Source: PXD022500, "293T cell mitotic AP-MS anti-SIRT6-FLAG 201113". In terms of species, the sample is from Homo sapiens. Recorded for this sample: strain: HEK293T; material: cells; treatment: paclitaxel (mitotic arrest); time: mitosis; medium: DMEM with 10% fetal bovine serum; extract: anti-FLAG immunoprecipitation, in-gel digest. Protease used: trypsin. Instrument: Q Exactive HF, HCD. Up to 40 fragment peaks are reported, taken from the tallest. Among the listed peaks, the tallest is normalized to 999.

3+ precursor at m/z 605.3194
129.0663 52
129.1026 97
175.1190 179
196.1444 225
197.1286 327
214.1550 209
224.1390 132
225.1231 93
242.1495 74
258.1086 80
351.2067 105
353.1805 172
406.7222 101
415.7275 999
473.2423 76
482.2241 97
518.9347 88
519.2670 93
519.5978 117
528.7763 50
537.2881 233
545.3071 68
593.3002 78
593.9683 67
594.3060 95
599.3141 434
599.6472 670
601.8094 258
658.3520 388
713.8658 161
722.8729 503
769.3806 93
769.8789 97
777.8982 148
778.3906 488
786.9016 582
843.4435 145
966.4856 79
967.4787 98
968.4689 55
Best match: QLQELEKDEREQLR (0.99)
Mods: none
Formula: C75H128N24O28
Matched intensity: 83%
Cleavages seen: 11 of 13
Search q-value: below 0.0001
Organism: Homo sapiens
Measured neutral mass: 1812.936 Da
Peaks accounted for:
mz,ion
175.1190,y1
214.1550,a2
224.1390,b2-H2O
225.1231,b2-NH3
242.1495,b2
258.1086,int. QE
351.2067,y5²⁺
353.1805,b3-NH3
406.7222,y6-H2O²⁺
415.7275,y6²⁺
473.2423,y7²⁺
482.2241,b4-NH3
528.7763,y8-NH3²⁺
537.2881,y8²⁺
545.3071,y4
593.3002,y9-NH3²⁺
599.3141,precursor-H2O³⁺
599.6472,precursor-NH3³⁺
601.8094,y9²⁺
658.3520,y10²⁺
713.8658,y11-H2O²⁺
722.8729,y11²⁺
777.8982,y12-H2O²⁺
778.3906,y12-NH3²⁺
786.9016,y12²⁺
843.4435,y13²⁺
966.4856,b8-H2O
967.4787,b8-NH3